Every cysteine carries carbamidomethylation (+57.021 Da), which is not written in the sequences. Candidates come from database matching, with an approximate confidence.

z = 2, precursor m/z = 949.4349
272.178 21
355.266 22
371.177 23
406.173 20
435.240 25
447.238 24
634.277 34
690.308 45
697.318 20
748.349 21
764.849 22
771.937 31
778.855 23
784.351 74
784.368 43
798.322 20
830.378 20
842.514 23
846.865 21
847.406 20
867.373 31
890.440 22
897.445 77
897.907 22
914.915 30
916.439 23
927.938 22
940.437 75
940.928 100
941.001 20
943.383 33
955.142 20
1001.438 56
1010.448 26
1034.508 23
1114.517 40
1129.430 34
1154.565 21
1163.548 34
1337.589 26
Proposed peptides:
#1 FGNSLDTEHISSSGQYR | secure, 99%
Formula: C80H120N24O30
Calculated mass: 1896.8602 Da
Matched intensity: 50%
Cleavages seen: 9 of 16
Taxon: Mus musculus
Order not shown by the fragments: F1-G2, N3-S4, S12-R17
Ions assigned:
- b4+, 406.17
- b6+, 634.28
- y12++, 690.31
- y6+, 697.32
- y7+, 784.35
- y15++, 847.41
- y16-NH3++, 867.37
- y8+, 897.45
- parent-H2O++, 940.44
- parent-NH3++, 940.93
- b9+, 1001.44
- y9+, 1034.51
- b10+, 1114.52
- y10+, 1163.55

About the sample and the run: Sample from Mus musculus. Experimental condition: material: spleen macrophages; health: beta-thalassemia; genotype: Hbbth3/+ (heterozygous beta1/beta2 globin deletion). The proteins were cleaved with trypsin. Spectra from timsTOF Pro 2.